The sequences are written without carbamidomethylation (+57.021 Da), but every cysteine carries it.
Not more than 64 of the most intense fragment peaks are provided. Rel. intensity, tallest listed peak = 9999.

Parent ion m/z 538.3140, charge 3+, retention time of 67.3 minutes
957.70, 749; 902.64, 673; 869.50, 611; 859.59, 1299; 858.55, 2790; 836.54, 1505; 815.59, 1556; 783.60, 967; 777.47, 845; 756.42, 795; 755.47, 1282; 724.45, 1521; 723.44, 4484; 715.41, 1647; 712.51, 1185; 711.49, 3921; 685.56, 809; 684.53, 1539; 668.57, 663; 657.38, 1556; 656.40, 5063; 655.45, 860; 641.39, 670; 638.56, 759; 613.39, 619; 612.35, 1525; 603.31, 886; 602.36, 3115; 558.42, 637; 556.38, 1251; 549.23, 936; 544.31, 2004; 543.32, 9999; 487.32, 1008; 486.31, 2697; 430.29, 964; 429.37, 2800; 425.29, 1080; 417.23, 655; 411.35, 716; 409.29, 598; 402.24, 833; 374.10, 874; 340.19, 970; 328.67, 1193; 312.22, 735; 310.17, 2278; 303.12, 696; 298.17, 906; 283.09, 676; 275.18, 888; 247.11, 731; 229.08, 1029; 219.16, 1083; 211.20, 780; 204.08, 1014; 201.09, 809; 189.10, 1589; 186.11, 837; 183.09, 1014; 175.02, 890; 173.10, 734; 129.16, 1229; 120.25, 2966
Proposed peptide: (carb)-MKPLVVFVLGGPGAGK (very likely, 85%); alternatively something unlisted (long shot, 15%)
PTMs: carbamylation on the N-terminus
Monoisotopic mass: 1611.9171 Da
Precursor mass error: +1.9 ppm
Explained intensity: 54%
Cleavages seen: 12 of 15
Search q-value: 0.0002
Observed mass: 1611.920 Da
Order not fixed by the main ion series: P3-V5, G15-K16
Annotated peaks:
mz,ion
543.32,y(7)
656.40,y(8)
711.49,b(6)
120.25,immonium F
429.37,y(5)
858.55,b(7)
486.31,y(6)
544.31,y(7) iso1
657.38,y(8) iso1
612.35,b(5)
859.59,b(7) iso1
755.47,y(9)
129.16,y(1)-H2O
328.67,y(8)^2
712.51,b(6) iso1
204.08,y(2)
487.32,y(6) iso1
430.29,y(5) iso1
175.02,b(1)
275.18,y(3)
756.42,y(9) iso1
957.70,b(8)
411.35,y(5)-H2O
303.12,b(2)
902.64,y(10)
641.39,b(12)^2
613.39,b(5) iso1

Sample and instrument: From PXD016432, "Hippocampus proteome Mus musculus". Sample from Mus musculus. Cleavage enzyme: trypsin. Spectra were recorded on Orbitrap Fusion ETD using HCD fragmentation. Fragments were measured at unit resolution, so match them within 0.5 m/z.